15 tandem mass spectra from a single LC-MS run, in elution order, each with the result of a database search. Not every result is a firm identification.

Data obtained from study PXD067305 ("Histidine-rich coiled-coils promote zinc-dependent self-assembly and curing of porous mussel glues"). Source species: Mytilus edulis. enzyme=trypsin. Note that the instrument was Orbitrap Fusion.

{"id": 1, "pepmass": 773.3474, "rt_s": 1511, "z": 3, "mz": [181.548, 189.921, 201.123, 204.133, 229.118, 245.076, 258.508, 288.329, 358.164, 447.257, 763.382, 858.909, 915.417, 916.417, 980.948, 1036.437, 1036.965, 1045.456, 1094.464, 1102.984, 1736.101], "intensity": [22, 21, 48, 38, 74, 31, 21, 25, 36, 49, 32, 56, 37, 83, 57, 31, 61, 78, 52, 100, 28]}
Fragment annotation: y(2) = 204.133 | y(4) = 447.257 | y(8) = 915.417 | y(15)²⁺ = 858.909 | y(16)²⁺ = 916.417 | y(17)²⁺ = 980.948 | y(18)²⁺ = 1045.456 | y(19)²⁺ = 1102.984 | b(2) = 229.118 | b(3) = 358.164 | y(18)-H2O²⁺ = 1036.437 | y(18)-NH3²⁺ = 1036.965 | y(19)-NH3²⁺ = 1094.464 | a(2) = 201.123 | int DE = 245.076
Possible sequences:
#1 LDEEDSSEQLKEHDTDKDGK: 90%
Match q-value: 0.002

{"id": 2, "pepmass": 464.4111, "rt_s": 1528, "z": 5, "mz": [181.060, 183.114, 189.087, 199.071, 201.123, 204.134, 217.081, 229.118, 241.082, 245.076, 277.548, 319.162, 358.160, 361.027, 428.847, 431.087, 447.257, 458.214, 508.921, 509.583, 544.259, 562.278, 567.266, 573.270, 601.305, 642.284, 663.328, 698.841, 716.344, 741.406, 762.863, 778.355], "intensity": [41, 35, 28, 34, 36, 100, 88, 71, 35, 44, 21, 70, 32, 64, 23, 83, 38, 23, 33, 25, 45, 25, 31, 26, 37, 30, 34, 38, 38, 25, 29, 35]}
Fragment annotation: y(2) = 204.134 | y(3) = 319.162 | y(4) = 447.257 | y(5) = 562.278 | y(6) = 663.328 | y(7) = 778.355 | y(8)²⁺ = 458.214 | b(2) = 229.118 | b(3) = 358.160 | y(12)-NH3²⁺ = 698.841 | y(13)-H2O²⁺ = 762.863 | a(2) = 201.123 | int SE-CO = 189.087 | int SE-H2O = 199.071 | int SE = 217.081 | int DE = 245.076
Possible sequences:
#1 LDEEDSSEQLKEHDTDKDGK: 90%
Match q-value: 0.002

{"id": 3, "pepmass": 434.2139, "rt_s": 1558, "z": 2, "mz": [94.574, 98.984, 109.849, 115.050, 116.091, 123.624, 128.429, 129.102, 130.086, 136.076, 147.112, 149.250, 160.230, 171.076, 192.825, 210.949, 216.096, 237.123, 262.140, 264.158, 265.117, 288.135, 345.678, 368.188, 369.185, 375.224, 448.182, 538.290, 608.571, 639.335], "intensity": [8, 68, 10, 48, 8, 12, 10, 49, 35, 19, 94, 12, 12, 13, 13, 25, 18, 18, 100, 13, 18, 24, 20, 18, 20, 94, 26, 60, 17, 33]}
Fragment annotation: y(1) = 147.112 | y(2) = 262.140 | y(3) = 375.224 | y(4) = 538.290 | y(5) = 639.335 | b(2) = 115.050 | y(1)-H2O = 129.102 | y(1)-NH3 = 130.086 | y(6)-H2O²⁺ = 368.188 | int NT = 216.096 | int TY-CO = 237.123 | int TY = 265.117 | Y immonium = 136.076
Possible sequences:
#1 GGNTYLDK: 99%
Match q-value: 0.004

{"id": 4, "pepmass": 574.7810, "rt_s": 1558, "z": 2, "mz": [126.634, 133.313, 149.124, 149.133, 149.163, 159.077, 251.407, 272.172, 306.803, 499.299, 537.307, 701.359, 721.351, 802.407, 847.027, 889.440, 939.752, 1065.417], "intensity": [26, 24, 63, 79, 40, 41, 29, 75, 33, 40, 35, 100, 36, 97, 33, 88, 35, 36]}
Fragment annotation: y(2) = 272.172 | y(4) = 499.299 | y(6) = 701.359 | y(7) = 802.407 | y(8) = 889.440 | b(2) = 159.077
Possible sequences:
#1 TGTSTSDNIPR: 99%
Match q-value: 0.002

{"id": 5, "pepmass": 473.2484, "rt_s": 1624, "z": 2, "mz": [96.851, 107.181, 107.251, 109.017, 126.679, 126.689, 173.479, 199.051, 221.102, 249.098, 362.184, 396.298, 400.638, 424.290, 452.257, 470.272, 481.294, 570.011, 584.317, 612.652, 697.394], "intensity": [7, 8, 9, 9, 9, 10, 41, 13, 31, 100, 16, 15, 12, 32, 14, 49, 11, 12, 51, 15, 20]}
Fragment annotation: y(4) = 470.272 | y(5) = 584.317 | y(6) = 697.394 | b(2) = 249.098 | b(3) = 362.184 | y(4)-H2O = 452.257 | a(2) = 221.102
Possible sequences:
#1 [Gln->pyro-Glu]-QHINPTPR: 70%

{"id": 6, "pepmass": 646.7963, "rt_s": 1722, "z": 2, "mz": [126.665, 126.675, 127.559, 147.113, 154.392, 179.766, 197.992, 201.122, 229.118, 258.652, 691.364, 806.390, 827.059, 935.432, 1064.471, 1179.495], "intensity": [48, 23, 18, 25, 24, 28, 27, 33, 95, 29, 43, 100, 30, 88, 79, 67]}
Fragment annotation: y(1) = 147.113 | y(6) = 691.364 | y(7) = 806.390 | y(8) = 935.432 | y(9) = 1064.471 | y(10) = 1179.495 | b(2) = 229.118 | a(2) = 201.122
Possible sequences:
#1 LDEEDSSEQLK: 99%
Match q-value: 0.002

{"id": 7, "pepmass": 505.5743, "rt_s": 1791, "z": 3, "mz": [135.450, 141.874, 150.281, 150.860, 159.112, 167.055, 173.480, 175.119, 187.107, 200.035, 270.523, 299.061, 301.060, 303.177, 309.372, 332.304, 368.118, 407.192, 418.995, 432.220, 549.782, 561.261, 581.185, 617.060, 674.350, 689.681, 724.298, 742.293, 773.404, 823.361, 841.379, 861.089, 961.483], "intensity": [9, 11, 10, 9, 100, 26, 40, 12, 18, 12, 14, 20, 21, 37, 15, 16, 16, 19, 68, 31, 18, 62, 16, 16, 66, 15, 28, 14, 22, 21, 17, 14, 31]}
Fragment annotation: y(1) = 175.119 | y(2) = 303.177 | y(3) = 432.220 | y(4) = 561.261 | y(5) = 674.350 | y(6) = 773.404 | y(8) = 961.483 | y(9)²⁺ = 549.782 | b(2) = 187.107 | b(7) = 742.293 | b(8) = 841.379 | b(7)-H2O = 724.298 | b(8)-H2O = 823.361 | a(2) = 159.112 | int DDH = 368.118
Possible sequences:
#1 SVDDHSTVLEEQR: 99%
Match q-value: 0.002

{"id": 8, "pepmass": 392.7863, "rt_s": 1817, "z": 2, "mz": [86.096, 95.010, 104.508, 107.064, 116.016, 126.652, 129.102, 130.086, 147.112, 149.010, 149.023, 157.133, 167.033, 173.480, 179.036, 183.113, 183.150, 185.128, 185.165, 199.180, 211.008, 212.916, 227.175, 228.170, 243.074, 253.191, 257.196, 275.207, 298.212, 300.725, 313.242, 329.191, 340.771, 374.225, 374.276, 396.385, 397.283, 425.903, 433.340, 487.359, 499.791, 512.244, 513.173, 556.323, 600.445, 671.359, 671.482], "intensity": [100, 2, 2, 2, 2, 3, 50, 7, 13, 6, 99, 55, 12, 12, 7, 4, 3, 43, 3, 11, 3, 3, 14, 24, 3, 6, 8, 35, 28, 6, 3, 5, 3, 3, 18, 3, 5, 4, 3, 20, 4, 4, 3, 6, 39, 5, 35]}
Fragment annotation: y(1) = 147.112 | y(2) = 275.207 | y(3) = 374.276 | y(4) = 487.359 | y(5) = 600.445 | y(5)²⁺ = 300.725 | y(6) = 671.482 | b(2) = 185.128 | b(3) = 298.212 | y(1)-H2O = 129.102 | y(1)-NH3 = 130.086 | y(2)-H2O = 257.196 | a(2) = 157.133 | int LL-CO = 199.180 | int LL = 227.175 | int VK = 228.170 | int ALLV = 397.283 | L/I immonium = 86.096
Possible sequences:
#1 LALLVKK: 95%
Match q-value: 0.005

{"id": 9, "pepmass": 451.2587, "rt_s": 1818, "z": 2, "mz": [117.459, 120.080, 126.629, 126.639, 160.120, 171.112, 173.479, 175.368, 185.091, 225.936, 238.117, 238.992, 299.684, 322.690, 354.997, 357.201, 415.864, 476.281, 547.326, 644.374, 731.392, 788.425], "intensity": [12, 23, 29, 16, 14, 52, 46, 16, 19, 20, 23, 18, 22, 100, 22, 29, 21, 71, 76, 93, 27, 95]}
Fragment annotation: y(4) = 476.281 | y(5) = 547.326 | y(6) = 644.374 | y(6)²⁺ = 322.690 | y(8) = 788.425 | b(2) = 171.112 | y(7)-H2O²⁺ = 357.201 | int SP = 185.091
Possible sequences:
#1 IGSPALTSR: 99%
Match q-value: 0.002

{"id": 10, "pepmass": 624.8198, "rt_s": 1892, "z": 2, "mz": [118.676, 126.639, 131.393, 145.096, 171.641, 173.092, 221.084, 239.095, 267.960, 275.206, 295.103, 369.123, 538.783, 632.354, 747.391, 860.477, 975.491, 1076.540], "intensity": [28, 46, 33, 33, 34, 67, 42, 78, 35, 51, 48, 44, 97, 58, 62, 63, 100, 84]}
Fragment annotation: y(2) = 275.206 | y(5) = 632.354 | y(6) = 747.391 | y(7) = 860.477 | y(8) = 975.491 | y(9) = 1076.540 | y(9)²⁺ = 538.783 | b(2) = 173.092 | a(2) = 145.096
Possible sequences:
#1 ATTDLDELDKK: 99%
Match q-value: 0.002

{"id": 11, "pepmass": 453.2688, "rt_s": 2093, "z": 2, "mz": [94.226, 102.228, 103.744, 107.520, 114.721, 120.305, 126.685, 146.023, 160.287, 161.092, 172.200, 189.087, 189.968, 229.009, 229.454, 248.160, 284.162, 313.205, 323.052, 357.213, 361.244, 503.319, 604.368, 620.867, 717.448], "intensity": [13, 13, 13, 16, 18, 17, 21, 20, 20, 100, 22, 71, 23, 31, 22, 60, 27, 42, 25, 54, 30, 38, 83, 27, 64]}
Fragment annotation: y(2) = 248.160 | y(3) = 361.244 | y(5) = 604.368 | y(6) = 717.448 | b(2) = 189.087 | b(3)-H2O = 284.162 | a(2) = 161.092 | int LKD = 357.213
Possible sequences:
#1 STLKDITK: 50%

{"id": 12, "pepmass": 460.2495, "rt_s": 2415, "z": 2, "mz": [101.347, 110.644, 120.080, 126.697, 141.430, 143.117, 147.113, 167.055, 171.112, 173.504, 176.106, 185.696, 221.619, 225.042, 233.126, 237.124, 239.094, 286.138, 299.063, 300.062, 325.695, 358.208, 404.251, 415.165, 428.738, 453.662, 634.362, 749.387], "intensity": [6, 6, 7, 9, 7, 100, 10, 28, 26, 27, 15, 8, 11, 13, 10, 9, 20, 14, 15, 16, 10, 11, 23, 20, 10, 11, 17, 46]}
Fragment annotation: y(1) = 147.113 | y(4) = 404.251 | y(6) = 634.362 | y(7) = 749.387 | b(2) = 171.112 | b(3) = 286.138 | a(2) = 143.117
Possible sequences:
#1 GLDMVSVAK: 65%

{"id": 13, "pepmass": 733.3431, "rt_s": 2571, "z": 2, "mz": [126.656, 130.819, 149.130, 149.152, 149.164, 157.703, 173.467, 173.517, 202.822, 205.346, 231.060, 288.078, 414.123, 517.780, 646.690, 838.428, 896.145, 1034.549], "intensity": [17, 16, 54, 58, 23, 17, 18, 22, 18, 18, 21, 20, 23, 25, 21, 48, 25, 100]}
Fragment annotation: y(7) = 838.428 | y(9) = 1034.549 | y(9)²⁺ = 517.780 | b(2) = 231.060 | b(3) = 288.078 | b(5)-H2O = 414.123
Possible sequences:
#1 DDGGSPVSNYVVEK: 90%
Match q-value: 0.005

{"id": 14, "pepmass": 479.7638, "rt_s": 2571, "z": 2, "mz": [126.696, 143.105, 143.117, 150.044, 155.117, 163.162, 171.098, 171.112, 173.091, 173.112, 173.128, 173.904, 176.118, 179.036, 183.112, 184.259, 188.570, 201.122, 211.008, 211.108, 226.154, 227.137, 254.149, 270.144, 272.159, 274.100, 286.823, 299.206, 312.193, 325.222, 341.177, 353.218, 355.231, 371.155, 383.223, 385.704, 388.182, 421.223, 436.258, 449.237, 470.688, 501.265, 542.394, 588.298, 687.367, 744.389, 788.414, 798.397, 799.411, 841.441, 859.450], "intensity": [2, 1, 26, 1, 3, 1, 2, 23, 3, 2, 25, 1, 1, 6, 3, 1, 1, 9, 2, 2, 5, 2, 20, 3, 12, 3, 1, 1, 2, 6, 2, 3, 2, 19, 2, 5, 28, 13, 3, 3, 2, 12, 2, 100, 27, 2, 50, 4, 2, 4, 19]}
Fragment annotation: no assignments
Possible sequences: unknown

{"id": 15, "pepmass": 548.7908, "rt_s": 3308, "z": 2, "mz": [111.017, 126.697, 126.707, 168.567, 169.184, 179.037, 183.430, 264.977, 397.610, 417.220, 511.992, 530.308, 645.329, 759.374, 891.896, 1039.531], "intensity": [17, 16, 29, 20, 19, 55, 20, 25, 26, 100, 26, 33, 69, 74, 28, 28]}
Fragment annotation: y(3) = 417.220 | y(4) = 530.308 | y(5) = 645.329 | y(6) = 759.374
Possible sequences:
#1 [Gln->pyro-Glu]-QLLNDIQNR: 99%
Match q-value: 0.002